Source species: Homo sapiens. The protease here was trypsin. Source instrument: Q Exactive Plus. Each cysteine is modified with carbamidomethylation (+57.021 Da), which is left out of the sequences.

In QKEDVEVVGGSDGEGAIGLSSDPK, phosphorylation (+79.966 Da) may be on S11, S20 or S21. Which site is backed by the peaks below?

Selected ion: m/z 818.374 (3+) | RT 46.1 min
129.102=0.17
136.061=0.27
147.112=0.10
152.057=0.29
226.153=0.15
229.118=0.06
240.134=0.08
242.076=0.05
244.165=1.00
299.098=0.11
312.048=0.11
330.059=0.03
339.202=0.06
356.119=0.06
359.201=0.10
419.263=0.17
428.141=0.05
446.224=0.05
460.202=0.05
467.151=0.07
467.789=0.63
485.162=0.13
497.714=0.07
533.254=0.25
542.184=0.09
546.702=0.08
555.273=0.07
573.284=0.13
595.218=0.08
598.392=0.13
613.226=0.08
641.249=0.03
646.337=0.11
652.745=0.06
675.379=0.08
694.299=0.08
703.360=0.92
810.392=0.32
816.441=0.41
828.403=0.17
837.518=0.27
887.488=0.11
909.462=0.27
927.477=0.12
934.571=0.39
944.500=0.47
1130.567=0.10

Putting the modification on S11 matches y7 at 703.360, y8 at 816.441 and y10 at 944.500; putting it on S20 does not. The fragment evidence, y7 at 703.360, y8 at 816.441 and y10 at 944.500, agrees with S11 but not with S21. Localized to S11: QKEDVEVVGGS[Phospho]DGEGAIGLSSDPK.

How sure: 0.99
Assigned peaks:
* 244.165 = y2
* 703.360 = y7
* 944.500 = y10
* 816.441 = y8
* 810.392 = b7-H2O
* 909.462 = b8-H2O
* 533.254 = y5
* 129.102 = y1-H2O
* 828.403 = b7
* 226.153 = y2-H2O
* 927.477 = b8
* 887.488 = y9
* 646.337 = y6
* 1130.567 = y12
* 147.112 = y1
* 240.134 = b2-NH3
* 229.118 = internal VE
* 446.224 = y4